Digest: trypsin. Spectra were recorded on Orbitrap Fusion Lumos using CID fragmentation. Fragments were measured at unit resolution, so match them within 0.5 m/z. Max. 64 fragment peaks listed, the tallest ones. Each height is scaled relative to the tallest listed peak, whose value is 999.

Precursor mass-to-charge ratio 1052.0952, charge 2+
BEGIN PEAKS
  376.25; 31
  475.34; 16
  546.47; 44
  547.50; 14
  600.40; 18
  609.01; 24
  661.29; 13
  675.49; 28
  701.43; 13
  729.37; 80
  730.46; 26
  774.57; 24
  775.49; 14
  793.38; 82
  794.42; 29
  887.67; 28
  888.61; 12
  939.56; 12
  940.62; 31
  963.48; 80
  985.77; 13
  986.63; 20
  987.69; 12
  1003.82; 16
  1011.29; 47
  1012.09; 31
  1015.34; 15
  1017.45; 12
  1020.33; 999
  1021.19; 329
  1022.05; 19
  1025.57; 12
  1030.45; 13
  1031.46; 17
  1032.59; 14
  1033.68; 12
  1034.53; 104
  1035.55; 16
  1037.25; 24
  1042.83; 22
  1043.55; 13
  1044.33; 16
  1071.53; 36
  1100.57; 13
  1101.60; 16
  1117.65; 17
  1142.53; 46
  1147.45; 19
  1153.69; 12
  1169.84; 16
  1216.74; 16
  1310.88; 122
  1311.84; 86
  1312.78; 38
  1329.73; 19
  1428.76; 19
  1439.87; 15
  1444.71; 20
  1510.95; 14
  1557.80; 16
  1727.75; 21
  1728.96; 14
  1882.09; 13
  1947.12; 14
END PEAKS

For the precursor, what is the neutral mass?
Applying (m/z − 1.00728) × 2 yields 2102.176 Da.

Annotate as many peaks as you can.
* 376.25 = y1
* 546.47 = y3
* 675.49 = y4
* 774.57 = y5
* 887.67 = y6
* 1310.88 = y10
* 793.38 = b5
* 1329.73 = b10
* 547.50 = y3 M+1
* 794.42 = b5 M+1
* 888.61 = y6 M+1
* 1311.84 = y10 M+1

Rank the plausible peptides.
(+229.16)-ESM(+15.99)AEPLNVIVEAVK(+229.16)
Reliability: firm
Close rivals: none in contention

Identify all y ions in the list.
y1, y3, y4, y5, y6 and y10.

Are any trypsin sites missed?
No missed cleavages.